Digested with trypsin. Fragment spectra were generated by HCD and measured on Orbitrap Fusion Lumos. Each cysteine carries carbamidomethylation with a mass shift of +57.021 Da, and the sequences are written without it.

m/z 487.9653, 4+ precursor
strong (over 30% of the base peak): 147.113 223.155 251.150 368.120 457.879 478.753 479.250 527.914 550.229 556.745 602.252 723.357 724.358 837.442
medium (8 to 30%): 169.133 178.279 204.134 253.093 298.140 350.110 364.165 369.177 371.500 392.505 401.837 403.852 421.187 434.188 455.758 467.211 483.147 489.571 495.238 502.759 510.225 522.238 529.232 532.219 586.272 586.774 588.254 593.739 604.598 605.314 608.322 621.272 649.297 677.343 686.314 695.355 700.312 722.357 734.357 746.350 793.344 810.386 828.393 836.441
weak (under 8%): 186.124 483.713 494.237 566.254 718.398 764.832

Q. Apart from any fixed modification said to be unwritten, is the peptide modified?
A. No, nothing to report.

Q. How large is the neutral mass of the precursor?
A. Mass (neutral) 1947.832 Da, computed as (m/z − 1.00728) × 4.

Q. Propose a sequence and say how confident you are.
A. HDDDRRFTCPVEGCGK (confidence 0.99)

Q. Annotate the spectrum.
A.
y1	147.113
y2	204.134
y3	364.165
y4	421.187
y5	550.229
y6	649.297
y7	746.350
y12^3	489.571
y13^3	527.914
y14^3	566.254
y15^3	604.598
b2	253.093
b3	368.120
b4	483.147
b8^2	522.238
b9^2	602.252
b9^3	401.837
b10^3	434.188
b11^2	700.312
b11^3	467.211
b12^2	764.832
b12^3	510.225
b13^2	793.344
b13^3	529.232
y2-H2O	186.124
y5-H2O	532.219
b3-H2O	350.110
b9-NH3^2	593.739
precursor-NH3^4	483.713

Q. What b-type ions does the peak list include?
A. b2, b3, b4, b8, b9, b10, b11, b12 and b13.

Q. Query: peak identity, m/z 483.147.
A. Assignment for m/z 483.147: b4, i.e. the first 4 residues (HDDD), charge 1+.

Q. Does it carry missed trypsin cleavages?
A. It contains 2, located after R5 and R6.

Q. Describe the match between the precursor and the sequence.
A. By calculation the m/z is 487.9652, which means an error of +0.3 ppm.